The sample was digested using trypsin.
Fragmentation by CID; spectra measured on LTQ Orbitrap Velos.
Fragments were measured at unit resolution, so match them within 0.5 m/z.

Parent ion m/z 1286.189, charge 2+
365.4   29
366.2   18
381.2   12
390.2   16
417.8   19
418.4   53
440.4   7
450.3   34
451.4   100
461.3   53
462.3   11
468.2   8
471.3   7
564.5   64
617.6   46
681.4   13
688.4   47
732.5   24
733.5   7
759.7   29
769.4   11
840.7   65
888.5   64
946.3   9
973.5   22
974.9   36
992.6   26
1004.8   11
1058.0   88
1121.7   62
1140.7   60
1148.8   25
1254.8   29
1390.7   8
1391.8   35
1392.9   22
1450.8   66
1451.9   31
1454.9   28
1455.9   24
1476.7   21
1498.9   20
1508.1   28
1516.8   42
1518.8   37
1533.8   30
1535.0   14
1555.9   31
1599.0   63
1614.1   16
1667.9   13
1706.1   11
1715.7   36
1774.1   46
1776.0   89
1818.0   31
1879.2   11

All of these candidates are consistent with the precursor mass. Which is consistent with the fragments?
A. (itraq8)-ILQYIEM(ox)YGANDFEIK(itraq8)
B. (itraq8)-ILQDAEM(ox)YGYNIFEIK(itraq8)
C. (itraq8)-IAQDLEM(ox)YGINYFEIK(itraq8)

(itraq8)-IAQDLEM(ox)YGINYFEIK(itraq8), option C.

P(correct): 0.99
Ion assignments: 451.4 y1, 1450.8 y9, 840.7 y4, 564.5 y2, 1121.7 b7, 418.4 b1, 461.3 a2, 617.6 b3, 974.9 b6, 1451.9 y9 isotope, 1454.9 b10, 1455.9 b10 isotope, 732.5 b4, 390.2 a1, 1879.2 b13, 471.3 b2-H2O, 733.5 b4 isotope